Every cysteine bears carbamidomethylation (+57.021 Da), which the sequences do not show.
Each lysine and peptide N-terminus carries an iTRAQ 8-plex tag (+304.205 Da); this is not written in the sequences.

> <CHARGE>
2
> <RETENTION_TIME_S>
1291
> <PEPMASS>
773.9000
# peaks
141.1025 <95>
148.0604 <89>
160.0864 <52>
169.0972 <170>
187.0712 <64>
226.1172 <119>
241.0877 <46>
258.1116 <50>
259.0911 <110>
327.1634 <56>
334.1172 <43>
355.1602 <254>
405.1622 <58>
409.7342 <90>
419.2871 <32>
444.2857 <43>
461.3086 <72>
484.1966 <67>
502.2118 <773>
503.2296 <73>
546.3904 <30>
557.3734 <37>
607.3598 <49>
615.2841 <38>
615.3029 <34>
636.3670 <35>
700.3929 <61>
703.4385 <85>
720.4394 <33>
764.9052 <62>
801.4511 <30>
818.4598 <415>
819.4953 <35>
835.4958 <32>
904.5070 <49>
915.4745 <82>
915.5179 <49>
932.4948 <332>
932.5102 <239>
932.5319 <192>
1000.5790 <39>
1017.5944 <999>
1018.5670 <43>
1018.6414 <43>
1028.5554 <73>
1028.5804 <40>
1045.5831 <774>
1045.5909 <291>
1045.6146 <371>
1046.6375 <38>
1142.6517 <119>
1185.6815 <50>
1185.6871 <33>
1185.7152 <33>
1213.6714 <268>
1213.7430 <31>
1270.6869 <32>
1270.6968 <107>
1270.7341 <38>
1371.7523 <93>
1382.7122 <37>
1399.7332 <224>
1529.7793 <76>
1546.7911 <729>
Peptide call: RIEDNLPAGEE
Estimated probability: 99%
Other contenders: -
Elemental formula: C58[13C]7H107N18[15N]O24 | Calculated monoisotopic mass: 1545.7942 Da | Error: -5.6 ppm | Explained intensity: 63% | Bonds covered: 9 of 10 | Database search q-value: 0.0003 | Protein match: Trafficking protein particle complex subunit 3 (Trappc3, O55013) | Stretches of unproven order: I2-E3
Labelled peaks: y1 (148.0604), int PAG (226.1172), y2-H2O (259.0911), int PAGE (355.1602), y4 (405.1622), b1 (461.3086), y5-H2O (484.1966), y5 (502.2118), b2-NH3 (557.3734), y6 (615.3029), b3 (703.4385), precursor-H2O++ (764.9052), b4-NH3 (801.4511), b4 (818.4598), a5 (904.5070), b5-NH3 (915.4745), b5 (932.5102), a6 (1017.5944), b6-NH3 (1028.5554), b6 (1045.5909), b7 (1142.6517), a8 (1185.6871), b8 (1213.6714), b9 (1270.6968), a10 (1371.7523), b10-NH3 (1382.7122), b10 (1399.7332), precursor (1546.7911)

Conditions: Sample species: Mus musculus. Conditions of this sample: material: cultured fibroblast cells; time: 24 h treatment; medium: DMEM with 10% fetal bovine serum; mixed in run: normal NIH-3T3 and Ras-transformed NIH-3T3 cells treated with vehicle (DMSO), geldanamycin, PU-H71 or pochoxime A. Protease for the digest: trypsin. Instrument used: TripleTOF 5600.